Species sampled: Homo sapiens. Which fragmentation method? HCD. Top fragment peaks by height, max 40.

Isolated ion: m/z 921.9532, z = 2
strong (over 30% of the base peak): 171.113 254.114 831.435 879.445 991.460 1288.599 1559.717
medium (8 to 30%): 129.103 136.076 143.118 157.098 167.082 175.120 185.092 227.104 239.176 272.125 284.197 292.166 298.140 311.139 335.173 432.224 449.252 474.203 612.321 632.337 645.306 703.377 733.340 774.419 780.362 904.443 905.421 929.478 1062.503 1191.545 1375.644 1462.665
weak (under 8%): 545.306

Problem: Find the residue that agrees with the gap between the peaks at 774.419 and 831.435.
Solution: The gap amounts to 57.016; the matching residue is glycine (G) at residue mass 57.021.

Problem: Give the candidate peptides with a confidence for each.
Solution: AVLPSSPEAC(cam)GAASLQER, probability 99%

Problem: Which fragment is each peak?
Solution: 143.118 is a2, 157.098 is int PS-CO, 167.082 is int PS-H2O, 171.113 is b2, 175.120 is y1, 185.092 is int PS, 227.104 is int PE, 254.114 is int PSS-H2O, 272.125 is int PSS, 284.197 is b3, 298.140 is int PEA, 432.224 is y3, 545.306 is y4, 632.337 is y5, 703.377 is y6, 774.419 is y7, 780.362 is y15++, 831.435 is y8, 991.460 is y9, 1062.503 is y10, 1191.545 is y11, 1288.599 is y12, 1375.644 is y13, 1462.665 is y14, 1559.717 is y15

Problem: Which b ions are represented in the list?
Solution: b2 and b3.

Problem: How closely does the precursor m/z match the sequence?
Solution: The calculated m/z comes out at 921.9544, for an error of -1.3 ppm.

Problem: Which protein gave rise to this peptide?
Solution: Iron-sulfur cluster assembly factor IBA57, mitochondrial (IBA57, Q5T440), residues 161 to 178.